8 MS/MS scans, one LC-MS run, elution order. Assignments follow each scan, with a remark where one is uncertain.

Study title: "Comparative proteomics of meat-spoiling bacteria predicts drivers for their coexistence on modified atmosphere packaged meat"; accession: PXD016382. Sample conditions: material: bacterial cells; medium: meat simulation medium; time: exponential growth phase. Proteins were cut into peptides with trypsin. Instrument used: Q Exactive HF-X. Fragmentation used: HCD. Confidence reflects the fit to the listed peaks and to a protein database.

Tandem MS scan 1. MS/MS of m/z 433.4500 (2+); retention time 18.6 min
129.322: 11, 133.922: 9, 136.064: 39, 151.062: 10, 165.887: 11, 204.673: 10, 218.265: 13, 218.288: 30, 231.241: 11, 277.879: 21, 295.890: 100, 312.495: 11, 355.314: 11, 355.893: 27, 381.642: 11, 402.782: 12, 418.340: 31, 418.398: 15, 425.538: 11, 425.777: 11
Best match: none found
Precursor neutral mass: 864.885 Da

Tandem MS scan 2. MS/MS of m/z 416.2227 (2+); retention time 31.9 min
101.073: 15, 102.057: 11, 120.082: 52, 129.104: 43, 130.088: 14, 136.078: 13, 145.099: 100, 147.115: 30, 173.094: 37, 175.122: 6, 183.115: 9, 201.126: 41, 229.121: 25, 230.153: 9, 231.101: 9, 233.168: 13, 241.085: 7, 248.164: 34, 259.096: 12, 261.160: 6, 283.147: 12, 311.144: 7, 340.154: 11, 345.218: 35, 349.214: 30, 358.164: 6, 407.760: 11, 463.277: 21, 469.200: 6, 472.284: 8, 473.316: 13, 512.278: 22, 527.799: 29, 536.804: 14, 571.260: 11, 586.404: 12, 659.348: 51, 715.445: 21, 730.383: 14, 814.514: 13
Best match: no peptide assigned
Precursor neutral mass: 830.431 Da

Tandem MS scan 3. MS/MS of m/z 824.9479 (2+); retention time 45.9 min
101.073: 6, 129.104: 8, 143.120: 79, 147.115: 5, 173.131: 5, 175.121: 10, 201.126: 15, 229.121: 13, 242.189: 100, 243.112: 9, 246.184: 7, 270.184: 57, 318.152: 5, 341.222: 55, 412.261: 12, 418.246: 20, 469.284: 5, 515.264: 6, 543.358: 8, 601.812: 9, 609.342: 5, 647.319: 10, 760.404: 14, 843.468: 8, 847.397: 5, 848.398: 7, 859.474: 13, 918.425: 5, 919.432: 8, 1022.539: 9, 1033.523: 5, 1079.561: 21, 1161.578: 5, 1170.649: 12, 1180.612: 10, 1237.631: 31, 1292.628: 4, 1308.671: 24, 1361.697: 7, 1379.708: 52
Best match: no reliable match
Precursor neutral mass: 1647.881 Da

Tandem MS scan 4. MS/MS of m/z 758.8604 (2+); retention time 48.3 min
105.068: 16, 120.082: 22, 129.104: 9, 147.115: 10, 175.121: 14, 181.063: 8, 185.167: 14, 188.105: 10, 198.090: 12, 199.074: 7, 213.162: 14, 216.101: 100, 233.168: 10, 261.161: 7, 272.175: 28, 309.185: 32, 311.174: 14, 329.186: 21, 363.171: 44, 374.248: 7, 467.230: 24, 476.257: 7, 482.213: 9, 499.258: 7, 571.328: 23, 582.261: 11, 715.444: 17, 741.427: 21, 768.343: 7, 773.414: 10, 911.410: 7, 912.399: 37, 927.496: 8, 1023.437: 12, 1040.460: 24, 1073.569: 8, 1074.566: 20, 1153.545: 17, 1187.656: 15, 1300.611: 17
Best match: not identified
Precursor neutral mass: 1515.706 Da

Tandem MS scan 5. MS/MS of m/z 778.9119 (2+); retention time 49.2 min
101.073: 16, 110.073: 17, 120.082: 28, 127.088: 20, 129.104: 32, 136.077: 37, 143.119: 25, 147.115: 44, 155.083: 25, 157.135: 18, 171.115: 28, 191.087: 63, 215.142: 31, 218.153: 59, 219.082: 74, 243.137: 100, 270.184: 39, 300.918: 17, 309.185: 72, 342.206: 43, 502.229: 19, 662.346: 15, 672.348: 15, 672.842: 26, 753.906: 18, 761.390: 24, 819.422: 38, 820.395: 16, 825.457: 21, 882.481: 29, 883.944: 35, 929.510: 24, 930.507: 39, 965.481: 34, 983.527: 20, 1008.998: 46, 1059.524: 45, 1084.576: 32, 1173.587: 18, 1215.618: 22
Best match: unassigned
Precursor neutral mass: 1555.809 Da

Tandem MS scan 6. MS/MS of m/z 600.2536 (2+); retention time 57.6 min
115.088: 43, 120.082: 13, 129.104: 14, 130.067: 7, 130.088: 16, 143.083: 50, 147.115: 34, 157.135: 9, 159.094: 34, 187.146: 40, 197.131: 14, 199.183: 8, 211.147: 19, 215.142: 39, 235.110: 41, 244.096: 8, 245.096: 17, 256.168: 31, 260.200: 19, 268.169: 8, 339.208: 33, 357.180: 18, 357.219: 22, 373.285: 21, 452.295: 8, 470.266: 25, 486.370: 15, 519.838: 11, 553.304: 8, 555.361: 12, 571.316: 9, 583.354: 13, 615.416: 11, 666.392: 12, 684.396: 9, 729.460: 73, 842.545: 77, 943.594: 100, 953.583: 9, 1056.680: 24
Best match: DFDDKMWWG
How sure: weak
Precursor neutral mass: 1198.493 Da
Peak identities: {"b2-H2O": 245.096, "a2": 235.110, "immonium F": 120.082, "immonium W": 159.094}

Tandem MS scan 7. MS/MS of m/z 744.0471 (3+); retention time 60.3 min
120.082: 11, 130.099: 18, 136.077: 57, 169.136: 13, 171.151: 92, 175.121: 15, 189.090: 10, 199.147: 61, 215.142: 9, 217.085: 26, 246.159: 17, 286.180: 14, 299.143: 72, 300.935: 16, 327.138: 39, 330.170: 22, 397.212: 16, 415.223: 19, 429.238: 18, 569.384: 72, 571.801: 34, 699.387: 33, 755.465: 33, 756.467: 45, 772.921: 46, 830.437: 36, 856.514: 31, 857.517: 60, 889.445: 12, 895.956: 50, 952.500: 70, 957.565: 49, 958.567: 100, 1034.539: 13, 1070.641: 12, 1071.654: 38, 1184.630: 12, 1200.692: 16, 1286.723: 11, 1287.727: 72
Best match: YYLMDFPVLLNGETENRR
How sure: strong
Formula: C100H152N26O30S
Intensity explained: 31%
Precursor neutral mass: 2229.119 Da
Peak identities: {"y1": 175.121, "y12^2": 699.387, "y13^2": 772.921, "y14^2": 830.437, "y15^2": 895.956, "y16^2": 952.500, "b2": 327.138, "a2": 299.143, "immonium F": 120.082, "immonium Y": 136.077}
Likely co-fragmented peptide: VVSELTTWPLLAR, charge 2, m/z 742.94; its peaks: b2 199.147, y2 246.159, b3 286.180, b4 415.223, y5 569.384, y6 755.465, y7 856.514, y8 957.565, y9 1070.641, y11 1286.723

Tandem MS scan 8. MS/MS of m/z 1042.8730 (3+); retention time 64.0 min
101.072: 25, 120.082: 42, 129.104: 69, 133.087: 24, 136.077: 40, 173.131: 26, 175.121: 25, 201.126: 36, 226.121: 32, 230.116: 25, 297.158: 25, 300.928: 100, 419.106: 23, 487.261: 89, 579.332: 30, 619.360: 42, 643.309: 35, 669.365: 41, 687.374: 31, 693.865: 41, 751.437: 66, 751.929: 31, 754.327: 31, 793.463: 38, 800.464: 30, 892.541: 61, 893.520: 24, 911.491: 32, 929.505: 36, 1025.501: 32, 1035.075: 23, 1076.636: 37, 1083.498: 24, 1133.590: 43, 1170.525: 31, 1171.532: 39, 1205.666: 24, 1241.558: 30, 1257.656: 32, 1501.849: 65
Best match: DATQNLIDSYQFTQPQAEAIVTLQLYR
How sure: strong
Formula: C139H216N36O46
Intensity explained: 32%
Precursor neutral mass: 3125.597 Da
Peak identities: {"y1": 175.121, "y4": 579.332, "y6": 793.463, "y7": 892.541, "y9": 1076.636, "y13": 1501.849, "y13^2": 751.437, "b6": 643.309, "internal PQA": 297.158, "immonium Q": 101.072, "immonium F": 120.082, "immonium Y": 136.077}